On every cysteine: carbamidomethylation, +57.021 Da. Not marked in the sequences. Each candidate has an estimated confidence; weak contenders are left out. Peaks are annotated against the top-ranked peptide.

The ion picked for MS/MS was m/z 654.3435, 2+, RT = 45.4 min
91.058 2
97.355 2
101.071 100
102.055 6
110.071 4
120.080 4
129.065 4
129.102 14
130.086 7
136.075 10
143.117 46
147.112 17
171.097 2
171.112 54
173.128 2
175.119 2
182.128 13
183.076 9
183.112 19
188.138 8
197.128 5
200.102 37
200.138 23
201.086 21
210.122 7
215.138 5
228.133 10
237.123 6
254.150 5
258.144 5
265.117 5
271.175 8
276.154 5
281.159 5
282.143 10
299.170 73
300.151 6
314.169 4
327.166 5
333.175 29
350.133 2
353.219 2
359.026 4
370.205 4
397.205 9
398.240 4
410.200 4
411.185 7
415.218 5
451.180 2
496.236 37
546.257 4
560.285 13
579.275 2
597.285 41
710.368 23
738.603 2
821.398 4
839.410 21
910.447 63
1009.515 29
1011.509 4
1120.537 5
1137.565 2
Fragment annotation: y(1)+ +K 147.112, y(2)+ +Q[Deamidated] 276.154, y(3)+ +G 333.175, y(4)+ +Y 496.236, y(5)+ +T 597.285, y(6)+ +I 710.368, y(7)+ +E 839.410, y(8)+ +A 910.447, y(9)+ +V 1009.515, y(10)+ +Q 1137.565, b(2)+ +VA 171.112, b(3)+ +Q 299.170, b(4)+ +V 398.240, y(1)-H2O+ 129.102, y(1)-NH3+ 130.086, y(2)-H2O+ 258.144, y(5)-H2O+ 579.275, y(7)-H2O+ 821.398, y(10)-NH3+ 1120.537, y(10)-H2O++ 560.285, b(3)-H2O+ 281.159, b(3)-NH3+ 282.143, a(2)+ 143.117, a(3)+ 271.175, internal AE-H2O 183.076, internal IT-H2O 197.128, internal AQ 200.102, internal QV-CO 200.138, internal AE 201.086, internal IT 215.138, internal QV 228.133, internal TY-CO 237.123, internal TY 265.117, internal VAE 300.151, internal AEI 314.169, internal YGQ[Deamidated] 350.133, internal AQVA 370.205, internal AEIT 415.218, internal TYGQ[Deamidated] 451.180, Imm-Q 101.071, Imm-E 102.055, Imm-Y 136.075
Peptide call: VAQVAEITYGQ[Deamidated]K
Confidence: very high, 99%
Modifications: deamidation on Q11 | Formula: C58H94N14O20 | Calculated mass: 1306.6769 Da | Explained intensity: 87% | Cleavages seen: 10 of 11 | Source protein: Erlin-2 (ERLIN2, O94905) | Protein positions: 221-232 | Organism: Homo sapiens | Precursor neutral mass: 1306.672 Da | Order not shown by the fragments: V1-A2

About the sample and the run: Sample species: Homo sapiens. Digitonin lysis or membrane solubilisation, anti-NOX4 co-immunoprecipitation on magnetic protein G beads, light/heavy samples combined, SDS-PAGE cut into 8 slices, in-gel trypsin digest; nanoLC C18, Q Exactive Plus, positive mode DDA Top10 HCD. Conditions of this sample: strain: HEK293; material: NOX4 co-immunoprecipitate from cell lysate; treatment: bait: anti-NOX4 antibody; mixed: NOX4 overexpressing versus control HEK293 cells; fraction: gel slice 05. The protease here was trypsin. Fragmentation by HCD.